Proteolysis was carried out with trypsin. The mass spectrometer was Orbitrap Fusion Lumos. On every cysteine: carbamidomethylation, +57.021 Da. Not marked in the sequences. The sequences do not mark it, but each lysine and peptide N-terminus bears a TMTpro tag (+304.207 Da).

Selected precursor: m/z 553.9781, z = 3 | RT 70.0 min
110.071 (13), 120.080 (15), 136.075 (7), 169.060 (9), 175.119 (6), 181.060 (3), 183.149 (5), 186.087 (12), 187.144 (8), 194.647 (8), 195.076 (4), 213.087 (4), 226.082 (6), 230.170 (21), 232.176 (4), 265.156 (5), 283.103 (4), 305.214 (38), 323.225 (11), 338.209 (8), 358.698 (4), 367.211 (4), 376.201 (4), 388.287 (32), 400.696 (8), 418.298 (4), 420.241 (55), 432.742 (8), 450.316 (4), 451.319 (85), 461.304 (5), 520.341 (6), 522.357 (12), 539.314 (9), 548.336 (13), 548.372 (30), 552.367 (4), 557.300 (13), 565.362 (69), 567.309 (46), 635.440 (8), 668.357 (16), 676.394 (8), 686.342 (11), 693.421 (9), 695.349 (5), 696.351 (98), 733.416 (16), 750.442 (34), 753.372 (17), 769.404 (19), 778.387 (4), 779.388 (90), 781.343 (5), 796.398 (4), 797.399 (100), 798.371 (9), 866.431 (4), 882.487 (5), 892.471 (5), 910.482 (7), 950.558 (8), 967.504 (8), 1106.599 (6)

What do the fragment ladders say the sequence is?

Precursor neutral mass is 1658.912 Da (m/z 553.9781, charge state 3+).

y series read C-terminus first; origin at water plus a proton (19.018):
y1 451.319: +432.301 = K(+304.21)
y2 565.362: +114.043 = N
y3 693.421: +128.059 = Q
y4 750.442: +57.021 = G
What is left from the last y ion to MH+: 909.48 = residues not identified by this step

In the b series, reading runs from the N-terminus and begins at a proton (1.007):
b1 420.241: +419.234 = D with the terminal +304.21
b2 567.309: +147.068 = F
b3 696.351: +129.042 = E
b4 797.399: +101.048 = T
b5 910.482: +113.083 = L/I
b6 967.504: +57.022 = G
Difference between MH+ less water and the last b ion: 674.41 = residues not identified by this step

So the match is DFETIGQNK, and its mass works out to 1658.912 Da. The ladders do not distinguish L from I.

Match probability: 0.99
Labelled peaks:
m/z 120.080: imm. F
m/z 186.087: int GQ
m/z 305.214: tag ion
m/z 367.211: y4-17(2+)
m/z 420.241: b1
m/z 451.319: y1
m/z 539.314: a2
m/z 548.336: y2-17
m/z 565.362: y2
m/z 567.309: b2
m/z 668.357: a3
m/z 676.394: y3-17
m/z 693.421: y3
m/z 696.351: b3
m/z 733.416: y4-17
m/z 750.442: y4
m/z 769.404: a4
m/z 779.388: b4-18
m/z 797.399: b4
m/z 882.487: a5
m/z 892.471: b5-18
m/z 910.482: b5
m/z 967.504: b6